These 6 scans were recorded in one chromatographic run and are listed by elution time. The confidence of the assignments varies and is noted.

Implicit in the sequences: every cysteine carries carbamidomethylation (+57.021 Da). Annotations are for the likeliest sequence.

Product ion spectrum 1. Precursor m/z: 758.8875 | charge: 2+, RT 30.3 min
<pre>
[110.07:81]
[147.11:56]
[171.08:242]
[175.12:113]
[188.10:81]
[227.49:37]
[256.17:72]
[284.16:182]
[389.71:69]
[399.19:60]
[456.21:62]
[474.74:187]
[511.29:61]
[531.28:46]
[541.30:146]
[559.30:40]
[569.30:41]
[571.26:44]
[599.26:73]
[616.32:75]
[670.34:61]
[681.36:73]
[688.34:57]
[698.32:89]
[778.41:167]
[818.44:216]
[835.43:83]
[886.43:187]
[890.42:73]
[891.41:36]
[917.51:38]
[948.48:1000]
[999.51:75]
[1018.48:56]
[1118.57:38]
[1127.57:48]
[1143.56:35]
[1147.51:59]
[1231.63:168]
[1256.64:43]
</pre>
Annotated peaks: 147.11 is y1 +K, 511.29 is y5, 681.36 is y7 +P[Oxidation]G, 778.41 is y8 +P, 389.71 is y8^2+, 835.43 is y9 +G, 948.48 is y10 +P[Oxidation], 474.74 is y10^2+, 531.28 is y11^2+ +L, 1118.57 is y12 +G, 1231.63 is y13 +P[Oxidation], 616.32 is y13^2+, 399.19 is b4, 456.21 is b5 +G, 569.30 is b6 +L, 284.16 is y3-NH3, 541.30 is a6, 171.08 is internal P[Oxidation]G
Rank 1: DGLP[Oxidation]GLP[Oxidation]GPP[Oxidation]GPP[Oxidation]GPK
Confidence: likely, 65%

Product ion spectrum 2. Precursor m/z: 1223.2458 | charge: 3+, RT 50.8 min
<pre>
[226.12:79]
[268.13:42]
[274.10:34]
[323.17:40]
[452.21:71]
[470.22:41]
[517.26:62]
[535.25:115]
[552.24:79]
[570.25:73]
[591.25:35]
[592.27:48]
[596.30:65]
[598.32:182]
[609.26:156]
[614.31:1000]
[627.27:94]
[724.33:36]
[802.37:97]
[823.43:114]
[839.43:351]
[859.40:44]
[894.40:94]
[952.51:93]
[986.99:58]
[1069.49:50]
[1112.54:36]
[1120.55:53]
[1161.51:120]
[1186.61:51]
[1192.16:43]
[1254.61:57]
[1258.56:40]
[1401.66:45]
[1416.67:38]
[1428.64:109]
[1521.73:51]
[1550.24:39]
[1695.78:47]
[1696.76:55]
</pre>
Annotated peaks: 598.32 is y5, 823.43 is y7 +PQ, 274.10 is b3 +TGD, 570.25 is b7, 627.27 is b8 +G, 724.33 is b9 +P, 552.24 is b7-H2O, 609.26 is b8-H2O
Rank 1: TGDAGPAGPPGPPGPPGPPGPPSGGYDLS[Phospho]FLPQPPQEK
Confidence: unlikely, 30%
Other candidates: TGDAGPAGPPGPPGPPGPPGPPSGGY[Phospho]DLSFLPQPPQEK [unlikely, 20%]
Too few site-determining ions to place the modification firmly.

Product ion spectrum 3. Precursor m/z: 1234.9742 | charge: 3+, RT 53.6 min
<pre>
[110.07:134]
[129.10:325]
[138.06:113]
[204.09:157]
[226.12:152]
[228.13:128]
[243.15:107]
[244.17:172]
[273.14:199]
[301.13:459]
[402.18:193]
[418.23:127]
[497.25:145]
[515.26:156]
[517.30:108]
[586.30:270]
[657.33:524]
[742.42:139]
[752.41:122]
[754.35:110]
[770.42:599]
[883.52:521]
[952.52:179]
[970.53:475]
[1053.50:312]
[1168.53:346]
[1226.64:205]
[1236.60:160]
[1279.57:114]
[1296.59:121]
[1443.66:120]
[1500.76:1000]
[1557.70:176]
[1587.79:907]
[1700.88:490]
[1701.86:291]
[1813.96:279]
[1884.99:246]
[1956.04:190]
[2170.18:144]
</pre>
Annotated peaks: 754.35 is y7, 1053.50 is y10 +GIE, 1168.53 is y11 +N[Deamidated], 1296.59 is y12 +Q, 1443.66 is y13 +F, 1557.70 is y14 +N, 228.13 is b2 +LN, 129.10 is y1-H2O, 1279.57 is y12-NH3
Rank 1: LNKPFIFDTKPLIVQYEVNFQN[Deamidated]GIECGGAYVK
Confidence: possible, 60%

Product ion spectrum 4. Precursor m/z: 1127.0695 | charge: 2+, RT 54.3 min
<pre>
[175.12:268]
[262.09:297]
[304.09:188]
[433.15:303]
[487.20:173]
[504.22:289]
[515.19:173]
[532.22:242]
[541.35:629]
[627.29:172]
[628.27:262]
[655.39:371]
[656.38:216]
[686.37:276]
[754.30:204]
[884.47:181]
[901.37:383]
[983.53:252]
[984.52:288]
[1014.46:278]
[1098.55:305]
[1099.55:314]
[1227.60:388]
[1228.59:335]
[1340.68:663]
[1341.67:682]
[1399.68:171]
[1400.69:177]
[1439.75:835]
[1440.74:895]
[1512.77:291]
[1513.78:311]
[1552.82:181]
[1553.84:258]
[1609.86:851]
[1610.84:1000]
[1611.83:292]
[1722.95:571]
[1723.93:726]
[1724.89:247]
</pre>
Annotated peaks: no assignments
Rank 1: none found

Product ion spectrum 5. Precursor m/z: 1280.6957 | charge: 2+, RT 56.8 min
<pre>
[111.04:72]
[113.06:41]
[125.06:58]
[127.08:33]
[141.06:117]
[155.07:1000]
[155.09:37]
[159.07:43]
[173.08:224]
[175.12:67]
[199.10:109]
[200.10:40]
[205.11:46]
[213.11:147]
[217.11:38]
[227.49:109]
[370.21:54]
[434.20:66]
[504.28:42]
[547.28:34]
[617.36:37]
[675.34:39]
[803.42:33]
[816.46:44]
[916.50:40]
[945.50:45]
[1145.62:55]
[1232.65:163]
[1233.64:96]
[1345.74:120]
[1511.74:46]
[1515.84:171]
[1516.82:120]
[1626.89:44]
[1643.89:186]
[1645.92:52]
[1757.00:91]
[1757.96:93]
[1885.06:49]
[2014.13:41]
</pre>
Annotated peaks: 175.12 is y1 +R, 504.28 is y4 +SEL, 617.36 is y5 +L, 816.46 is y7 +AQ, 945.50 is y8 +E, 1145.62 is y10 +SI, 1232.65 is y11 +S, 1345.74 is y12 +I, 1515.84 is y14 +GL, 1643.89 is y15 +Q, 1757.00 is y16 +I, 1885.06 is y17 +Q, 434.20 is b4, 547.28 is b5 +L, 675.34 is b6 +Q, 803.42 is b7 +Q, 916.50 is b8 +I, 1626.89 is y15-NH3, 370.21 is internal QLQ
Rank 1: YAAQLQQIQGLISSIEAQLSELR selected as M+1
Confidence: confident, 99%
Calculated mass: 2558.3704 Da
Bonds covered: 14 of 22

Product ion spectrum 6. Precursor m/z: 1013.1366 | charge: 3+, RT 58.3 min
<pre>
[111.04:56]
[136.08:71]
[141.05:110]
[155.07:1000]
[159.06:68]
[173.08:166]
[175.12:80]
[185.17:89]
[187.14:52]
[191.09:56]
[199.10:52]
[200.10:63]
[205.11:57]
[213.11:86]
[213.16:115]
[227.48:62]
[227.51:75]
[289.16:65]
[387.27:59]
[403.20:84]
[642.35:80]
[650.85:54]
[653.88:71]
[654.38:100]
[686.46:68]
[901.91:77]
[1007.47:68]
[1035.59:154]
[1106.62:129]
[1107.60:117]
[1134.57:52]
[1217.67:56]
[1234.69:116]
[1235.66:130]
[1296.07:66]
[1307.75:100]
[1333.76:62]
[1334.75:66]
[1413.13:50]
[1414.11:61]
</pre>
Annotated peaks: 175.12 is y1 +R, 289.16 is y2 +N, 403.20 is y3 +N, 1134.57 is y10, 1296.07 is y23^2+, 1413.13 is y25^2+ +YA, 213.16 is b2 +VL, 185.17 is a2, 1007.47 is precursor-NH3^3+, 136.08 is imm Y
Rank 1: VLYAAELSQMQTQVSDTSVVLSMDNNR and a calcium ion in place of two protons (+37.947 Da), position not fixed by the fragments
Confidence: possible, 40%

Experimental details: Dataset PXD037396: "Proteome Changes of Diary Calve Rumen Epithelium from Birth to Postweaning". Biological source: Bos taurus. Experimental condition: strain: Holstein; material: rumen epithelium. Digest: trypsin. Tandem mass spectra were obtained on Q Exactive HF by means of HCD fragmentation.